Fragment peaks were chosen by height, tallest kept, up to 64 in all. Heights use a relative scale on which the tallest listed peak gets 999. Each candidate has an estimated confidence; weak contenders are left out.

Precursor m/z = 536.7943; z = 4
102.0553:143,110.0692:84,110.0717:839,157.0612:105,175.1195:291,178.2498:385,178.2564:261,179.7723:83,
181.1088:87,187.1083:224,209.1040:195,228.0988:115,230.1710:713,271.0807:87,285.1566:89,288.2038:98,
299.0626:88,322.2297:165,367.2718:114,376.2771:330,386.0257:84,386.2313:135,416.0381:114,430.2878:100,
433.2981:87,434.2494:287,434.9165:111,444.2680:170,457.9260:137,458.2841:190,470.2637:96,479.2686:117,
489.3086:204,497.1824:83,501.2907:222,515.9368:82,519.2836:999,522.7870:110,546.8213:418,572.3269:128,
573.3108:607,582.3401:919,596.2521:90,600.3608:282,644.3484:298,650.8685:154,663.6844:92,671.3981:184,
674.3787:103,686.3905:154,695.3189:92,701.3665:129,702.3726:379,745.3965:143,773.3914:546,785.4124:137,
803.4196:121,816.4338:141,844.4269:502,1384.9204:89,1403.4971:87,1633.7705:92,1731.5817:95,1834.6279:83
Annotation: 376.28 = y1 | 367.27 = y2 2+ | 489.31 = y4 2+ | 546.82 = y5 2+ | 582.34 = y6 2+ | 650.87 = y7 2+ | 434.25 = y7 3+ | 686.39 = y8 2+ | 457.93 = y8 3+ | 458.28 = b1 | 573.31 = b2 | 644.35 = b3 | 773.39 = b4 | 844.43 = b5 | 430.29 = a1 | 745.40 = a4 | 816.43 = a5 | 181.11 = AH-CO internal | 209.10 = AH internal | 102.06 = imm. E | 110.07 = imm. H | 230.17 = whole tag
Putative IDs:
  [TMT6plex]-K[Succinyl]DAEAHADEDK[TMT6plex]K[TMT6plex] | good, 90%
Formula: C83[13C]12H153N20[15N]3O32 | Intensity explained: 52% | From protein: Chaperone protein DnaK (dnaK, B8FUN4) | Location: 488-499

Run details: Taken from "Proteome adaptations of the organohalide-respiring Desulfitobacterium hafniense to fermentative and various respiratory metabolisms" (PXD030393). This sample is of Desulfitobacterium hafniense DCB-2 origin. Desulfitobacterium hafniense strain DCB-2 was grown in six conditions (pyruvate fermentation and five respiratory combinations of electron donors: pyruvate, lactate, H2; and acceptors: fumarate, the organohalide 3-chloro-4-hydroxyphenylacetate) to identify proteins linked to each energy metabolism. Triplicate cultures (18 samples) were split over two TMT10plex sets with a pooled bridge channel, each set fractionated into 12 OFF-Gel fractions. Experimental condition: strain: DCB-2; material: cells; extract: OFF-Gel peptide fraction; fraction: 01. The protein sample was treated with trypsin for digestion. Peptides were fragmented with HCD and the spectra were recorded on Orbitrap Fusion Lumos.